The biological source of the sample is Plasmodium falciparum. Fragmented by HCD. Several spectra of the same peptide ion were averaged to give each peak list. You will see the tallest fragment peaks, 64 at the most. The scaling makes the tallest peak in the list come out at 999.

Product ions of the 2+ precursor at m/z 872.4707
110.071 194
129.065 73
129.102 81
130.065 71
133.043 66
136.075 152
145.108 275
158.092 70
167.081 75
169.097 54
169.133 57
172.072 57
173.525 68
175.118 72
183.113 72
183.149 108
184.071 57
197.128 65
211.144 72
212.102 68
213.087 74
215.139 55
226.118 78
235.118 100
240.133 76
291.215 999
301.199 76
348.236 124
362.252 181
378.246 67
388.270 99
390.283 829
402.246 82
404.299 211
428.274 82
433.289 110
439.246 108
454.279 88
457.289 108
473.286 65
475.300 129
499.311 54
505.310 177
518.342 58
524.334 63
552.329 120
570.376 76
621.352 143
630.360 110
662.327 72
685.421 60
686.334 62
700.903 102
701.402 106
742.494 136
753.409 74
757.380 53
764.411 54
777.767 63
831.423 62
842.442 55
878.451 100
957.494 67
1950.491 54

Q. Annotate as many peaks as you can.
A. 291.215 (y_1) | 390.283 (y_2) | 145.108 (cleaved tag) | 505.310 (y_3) | 621.352 (b_4-H2O) | 552.329 (b_3) | 439.246 (b_2) | 878.451 (y_6) | 753.409 (b_5) | 133.043 (Imm-C(cam)) | 524.334 (a_3) | 764.411 (y_5)

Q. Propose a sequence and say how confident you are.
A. {"[iTRAQ4plex]-FFLSNINC[Carbamidomethyl]VDVK[iTRAQ4plex]": "99%"}